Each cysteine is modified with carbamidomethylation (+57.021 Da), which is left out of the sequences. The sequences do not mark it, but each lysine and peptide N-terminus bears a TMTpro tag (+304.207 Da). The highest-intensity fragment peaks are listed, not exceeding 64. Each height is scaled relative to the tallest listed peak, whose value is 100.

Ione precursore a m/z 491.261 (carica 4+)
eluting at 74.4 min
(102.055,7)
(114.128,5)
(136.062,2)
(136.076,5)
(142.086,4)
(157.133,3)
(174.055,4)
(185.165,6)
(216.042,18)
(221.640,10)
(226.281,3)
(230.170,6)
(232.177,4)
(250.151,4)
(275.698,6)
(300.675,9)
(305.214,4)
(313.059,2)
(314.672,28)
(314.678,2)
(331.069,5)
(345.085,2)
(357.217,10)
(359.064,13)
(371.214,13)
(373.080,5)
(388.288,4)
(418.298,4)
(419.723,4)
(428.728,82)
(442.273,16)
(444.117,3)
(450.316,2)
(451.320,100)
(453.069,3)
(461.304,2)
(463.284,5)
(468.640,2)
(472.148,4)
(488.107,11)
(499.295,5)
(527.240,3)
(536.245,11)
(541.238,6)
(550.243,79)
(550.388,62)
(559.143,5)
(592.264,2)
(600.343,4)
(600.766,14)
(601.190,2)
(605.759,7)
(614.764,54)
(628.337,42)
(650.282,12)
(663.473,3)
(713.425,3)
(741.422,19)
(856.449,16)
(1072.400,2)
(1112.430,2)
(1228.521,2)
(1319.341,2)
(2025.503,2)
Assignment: HGEIDY(+79.97)EAIVK
Confidence in the match: 99%
Modifications: phosphorylation on Y6; Monoisotopic mass: 1961.0156 Da; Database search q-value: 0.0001; Source protein: 26S proteasome regulatory subunit 10B (PSMC6, P62333); Species: Homo sapiens; Order not shown by the fragments: none
Ions assigned: 102.055 = immonium E; 136.076 = immonium Y; 216.042 = immonium Y(ph); 221.640 = b1(2+); 250.151 = b2(2+); 275.698 = y2(2+); 305.214 = cleaved tag; 314.672 = b3(2+); 331.069 = internal DY(+79.97)-CO; 345.085 = internal Y(+79.97)E-CO; 359.064 = internal DY(+79.97); 371.214 = b4(2+); 373.080 = internal Y(+79.97)E; 419.723 = b5-H2O(2+); 428.728 = b5(2+); 442.273 = b1; 444.117 = internal Y(+79.97)EA; 451.320 = y1; 472.148 = internal IDY(+79.97); 488.107 = internal DY(+79.97)E; 499.295 = b2; 541.238 = b6-H2O(2+); 550.243 = b6(2+); 550.388 = y2; 559.143 = internal DY(+79.97)EA; 600.343 = a3; 601.190 = internal EIDY(+79.97); 605.759 = b7-H2O(2+); 614.764 = b7(2+); 628.337 = b3; 650.282 = b8(2+); 663.473 = y3; 713.425 = a4; 741.422 = b4; 856.449 = b5; 1228.521 = b7

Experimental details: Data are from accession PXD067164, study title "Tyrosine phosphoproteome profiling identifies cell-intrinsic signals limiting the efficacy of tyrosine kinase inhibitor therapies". Species: Homo sapiens. Experimental condition: material: cultured cancer cells; medium: RPMI-1640 with 10% FBS; extract: phosphotyrosine peptide immunoprecipitation then Fe-NTA enrichment. Proteins were cut into peptides with trypsin. Instrument and fragmentation method: Orbitrap Exploris 480, HCD.